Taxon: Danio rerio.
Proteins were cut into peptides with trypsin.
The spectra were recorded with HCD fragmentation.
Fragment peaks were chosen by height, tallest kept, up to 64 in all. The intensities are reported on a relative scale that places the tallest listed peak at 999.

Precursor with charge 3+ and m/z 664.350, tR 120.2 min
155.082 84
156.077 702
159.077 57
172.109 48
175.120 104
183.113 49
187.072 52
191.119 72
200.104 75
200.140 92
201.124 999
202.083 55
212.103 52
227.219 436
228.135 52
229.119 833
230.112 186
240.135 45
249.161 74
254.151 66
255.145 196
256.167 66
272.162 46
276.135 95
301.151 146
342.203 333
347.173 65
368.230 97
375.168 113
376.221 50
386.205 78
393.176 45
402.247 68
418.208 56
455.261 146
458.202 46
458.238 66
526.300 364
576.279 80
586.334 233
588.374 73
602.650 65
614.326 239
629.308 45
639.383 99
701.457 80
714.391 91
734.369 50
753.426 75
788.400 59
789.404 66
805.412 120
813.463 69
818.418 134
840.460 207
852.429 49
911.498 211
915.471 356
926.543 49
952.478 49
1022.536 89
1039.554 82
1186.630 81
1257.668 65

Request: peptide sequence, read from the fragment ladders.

Neutral mass 1990.028 Da (precursor m/z 664.350, 3+).

y series from the C-terminal end, starting value H2O + H+ (19.018):
y1 156.077: +137.059 = H
y2 255.145: +99.068 = V
y3 368.230: +113.085 = L/I
y4 455.261: +87.031 = S
y5 526.300: +71.039 = A
y6 639.383: +113.083 = L/I
y7 753.426: +114.043 = N
y8 840.460: +87.034 = S
y9 911.498: +71.038 = A
y10 1039.554: +128.056 = Q
y11 1186.630: +147.076 = F
y12 1257.668: +71.038 = A
The gap from the last y ion to the whole peptide (MH+) is 733.37, which corresponds to an unresolved gap

The b-ion series, read from the N-terminus, with a start of 1.007 (one proton):
b2 229.119: +228.112 = a mass that would fit D + L/I, or E + V, or M + P
b3 342.203: +113.084 = L/I
b? 734.369: +392.166 = an unresolved gap
b? 805.412: +71.043 = A
b? 952.478: +147.066 = F

What the steps support is [228.112 Da]L[392.166 Da]AFQASNLASLVH; they leave the rest open. Each L may be isoleucine.

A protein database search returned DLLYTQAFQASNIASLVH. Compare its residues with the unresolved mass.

- DL: calculated 228.111, observed 228.112
- YTQ: calculated 392.170, observed 392.166
Peptide mass: 1990.016 Da (calculated).

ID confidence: high, 99%
Marked peaks: y1 156.08 | y2 255.15 | y3 368.23 | y4 455.26 | y4++ 228.14 | y5 526.30 | y6 639.38 | y7 753.43 | y8 840.46 | y9 911.50 | y10 1039.55 | y11 1186.63 | y12 1257.67 | b2 229.12 | b3 342.20 | b6 734.37 | b7 805.41 | b8 952.48 | y10-NH3 1022.54 | a2 201.12 | int AS 159.08 | int QA-CO 172.11 | int QA 200.10 | int SN 202.08 | int TQ-H2O 212.10 | int TQ 230.11 | int IAS-H2O 254.15 | int IAS 272.16 | int FQ 276.14 | int TQA 301.15 | int QAF 347.17 | int YTQ-H2O 375.17 | int ASNI 386.21 | int YTQ 393.18 | int AFQA 418.21